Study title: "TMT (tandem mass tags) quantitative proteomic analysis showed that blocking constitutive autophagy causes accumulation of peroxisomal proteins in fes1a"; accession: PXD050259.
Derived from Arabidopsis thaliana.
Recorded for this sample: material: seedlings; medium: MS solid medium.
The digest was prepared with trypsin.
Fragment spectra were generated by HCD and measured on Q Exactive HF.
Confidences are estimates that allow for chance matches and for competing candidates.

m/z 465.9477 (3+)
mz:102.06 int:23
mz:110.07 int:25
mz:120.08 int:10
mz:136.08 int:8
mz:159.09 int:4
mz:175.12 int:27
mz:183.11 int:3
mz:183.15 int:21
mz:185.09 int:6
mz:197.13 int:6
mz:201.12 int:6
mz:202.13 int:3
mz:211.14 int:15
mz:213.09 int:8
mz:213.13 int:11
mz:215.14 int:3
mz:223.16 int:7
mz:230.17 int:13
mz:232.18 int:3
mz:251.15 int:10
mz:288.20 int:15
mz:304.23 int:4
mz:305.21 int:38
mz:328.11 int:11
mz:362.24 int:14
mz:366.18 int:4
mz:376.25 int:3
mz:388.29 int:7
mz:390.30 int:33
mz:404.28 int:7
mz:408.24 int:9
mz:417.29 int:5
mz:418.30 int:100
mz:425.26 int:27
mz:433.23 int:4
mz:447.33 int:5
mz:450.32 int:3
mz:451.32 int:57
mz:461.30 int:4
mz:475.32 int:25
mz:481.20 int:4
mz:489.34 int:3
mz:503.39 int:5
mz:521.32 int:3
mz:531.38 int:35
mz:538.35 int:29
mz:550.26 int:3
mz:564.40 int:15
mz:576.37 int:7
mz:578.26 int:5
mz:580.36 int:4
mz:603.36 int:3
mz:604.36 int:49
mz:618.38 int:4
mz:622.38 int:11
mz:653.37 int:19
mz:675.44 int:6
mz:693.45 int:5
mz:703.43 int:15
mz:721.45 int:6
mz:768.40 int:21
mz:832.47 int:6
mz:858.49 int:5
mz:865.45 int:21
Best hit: [TMTpro]-LLPDDIHIR
Match confidence: 0.99
Modifications: a TMTpro tag on the N-terminus | Monoisotopic mass: 1394.8206 Da | Mass error: +0.5 ppm | Bond coverage: 8 of 8 | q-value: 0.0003 | Precursor neutral mass: 1394.821 Da
Annotation: b1 418.30 | whole tag 305.21 | b2 531.38 | a1 390.30 | y4 538.35 | y3 425.26 | y1 175.12 | H immonium 110.07 | y6 768.40 | int LP-CO 183.15 | y7 865.45 | y5 653.37 | int LP 211.14 | y2 288.20 | y3(2+) 213.13 | int PDD 328.11 | int IH 251.15 | y3-NH3 408.24 | int PD 213.09 | int IH-CO 223.16 | int PD-CO 185.09 | b5 858.49 | int PDDIH 578.26 | a2 503.39 | int DDIH 481.20 | int DIH 366.18 | y7(2+) 433.23 | y4-NH3 521.32